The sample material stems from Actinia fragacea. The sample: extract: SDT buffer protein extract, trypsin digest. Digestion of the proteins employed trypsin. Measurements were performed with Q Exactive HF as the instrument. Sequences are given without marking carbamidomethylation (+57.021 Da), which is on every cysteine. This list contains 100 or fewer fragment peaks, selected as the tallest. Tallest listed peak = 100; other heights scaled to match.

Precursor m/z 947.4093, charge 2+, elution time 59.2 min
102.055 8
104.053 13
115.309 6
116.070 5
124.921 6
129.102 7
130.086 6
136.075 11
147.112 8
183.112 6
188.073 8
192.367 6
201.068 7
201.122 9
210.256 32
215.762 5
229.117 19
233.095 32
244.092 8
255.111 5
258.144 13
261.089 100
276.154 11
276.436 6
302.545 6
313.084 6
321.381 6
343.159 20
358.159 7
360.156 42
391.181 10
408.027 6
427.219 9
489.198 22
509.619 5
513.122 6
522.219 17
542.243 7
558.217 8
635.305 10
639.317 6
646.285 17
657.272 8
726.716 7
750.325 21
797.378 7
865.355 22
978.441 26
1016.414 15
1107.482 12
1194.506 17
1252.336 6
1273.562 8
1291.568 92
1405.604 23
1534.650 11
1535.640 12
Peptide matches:
- MEVENPSELDDLMDEK 0.99
PTMs: none
Share of listed intensity explained: 76%
Measured neutral mass: 1892.804 Da
Identified fragments:
261.089 b(2)
1291.568 y(11)
360.156 b(3)
233.095 a(2)
978.441 y(8)
1405.604 y(12)
865.355 y(7)
489.198 b(4)
750.325 y(6)
343.159 int. VEN
229.117 int. EV
522.219 y(4)
646.285 y(11)(2+)
1194.506 y(10)
258.144 y(2)-H2O
104.053 Imm-M
1107.482 y(9)
276.154 y(2)
1534.650 y(13)
391.181 y(3)
635.305 y(5)
201.122 int. EV-CO
427.219 int. PSEL
102.055 Imm-E
244.092 int. EN
147.112 y(1)
657.272 int. PSELDD
1273.562 y(11)-H2O
542.243 int. PSELD
358.159 int. EVE
129.102 y(1)-H2O
130.086 y(1)-NH3